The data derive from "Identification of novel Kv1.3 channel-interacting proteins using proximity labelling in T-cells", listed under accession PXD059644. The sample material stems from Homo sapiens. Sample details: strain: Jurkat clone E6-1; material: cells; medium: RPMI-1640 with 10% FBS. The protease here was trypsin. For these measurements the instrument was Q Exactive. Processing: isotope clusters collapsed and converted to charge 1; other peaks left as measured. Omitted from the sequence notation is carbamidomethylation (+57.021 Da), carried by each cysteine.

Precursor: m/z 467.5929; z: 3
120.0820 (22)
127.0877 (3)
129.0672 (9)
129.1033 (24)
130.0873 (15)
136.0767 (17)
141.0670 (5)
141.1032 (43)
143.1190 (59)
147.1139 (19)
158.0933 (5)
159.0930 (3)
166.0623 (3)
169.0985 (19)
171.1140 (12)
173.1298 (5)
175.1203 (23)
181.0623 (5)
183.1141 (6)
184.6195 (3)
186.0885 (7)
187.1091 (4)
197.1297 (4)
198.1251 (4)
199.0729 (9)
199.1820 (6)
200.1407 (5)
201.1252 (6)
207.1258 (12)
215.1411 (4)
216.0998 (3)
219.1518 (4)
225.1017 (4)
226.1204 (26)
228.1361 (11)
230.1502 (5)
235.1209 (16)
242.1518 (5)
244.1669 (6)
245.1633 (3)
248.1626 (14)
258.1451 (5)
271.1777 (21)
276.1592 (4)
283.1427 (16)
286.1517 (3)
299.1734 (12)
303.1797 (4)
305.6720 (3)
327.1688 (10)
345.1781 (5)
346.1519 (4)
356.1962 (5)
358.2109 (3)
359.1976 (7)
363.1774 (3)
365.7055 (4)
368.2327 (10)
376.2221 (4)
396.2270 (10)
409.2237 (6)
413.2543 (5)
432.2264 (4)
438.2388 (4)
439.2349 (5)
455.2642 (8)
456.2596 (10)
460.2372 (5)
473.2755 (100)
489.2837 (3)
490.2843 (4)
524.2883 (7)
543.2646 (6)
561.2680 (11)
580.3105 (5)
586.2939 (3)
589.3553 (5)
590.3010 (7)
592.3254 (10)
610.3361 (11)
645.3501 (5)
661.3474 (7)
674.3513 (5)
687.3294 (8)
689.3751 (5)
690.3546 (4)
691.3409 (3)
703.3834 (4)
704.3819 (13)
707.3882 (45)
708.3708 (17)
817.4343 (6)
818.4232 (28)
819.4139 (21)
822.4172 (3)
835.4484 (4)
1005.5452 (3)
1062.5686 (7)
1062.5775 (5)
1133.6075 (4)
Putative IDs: {"GLPAGGIQPHPQTK": "confident, 99%"}
Modified residues: none
Chemical formula: C62H101N19O18
Theoretical neutral mass: 1399.7572 Da
Precursor error: -0.2 ppm
Intensity explained: 63%
Bond coverage: 11 of 13
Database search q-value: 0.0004
Protein match: CD2-associated protein (CD2AP, Q9Y5K6)
Position in protein: 89-102
Taxon: Homo sapiens
Residues the ladder does not order: G1-L2, G6-I7
Marked peaks: 129.0672: int AG; 129.1033: y1-H2O; 130.0873: y1-NH3; 141.1032: int PA-CO; 143.1190: a2; 147.1139: y1; 169.0985: int PA; 171.1140: b2; 186.0885: int AGG; 198.1251: int QP-CO; 207.1258: int PH-CO; 226.1204: int QP; 228.1361: y4-H2O++; 230.1502: y2-H2O; 235.1209: int PH; 242.1518: int IQ; 248.1626: y2; 283.1427: int PAGG; 299.1734: int GIQ; 305.6720: y5++; 327.1688: int PQT; 356.1962: int GGIQ; 358.2109: y3-H2O; 359.1976: y3-NH3; 363.1774: int QPH; 368.2327: a5; 376.2221: y3; 396.2270: b5; 409.2237: y7-H2O++; 455.2642: y4-H2O; 460.2372: int QPHP; 473.2755: y4; 524.2883: int PAGGIQ; 592.3254: y5-H2O; 610.3361: y5; 689.3751: y6-H2O; 707.3882: y6; 817.4343: y7-H2O; 818.4232: y7-NH3; 835.4484: y7; 1062.5686: y10; 1133.6075: y11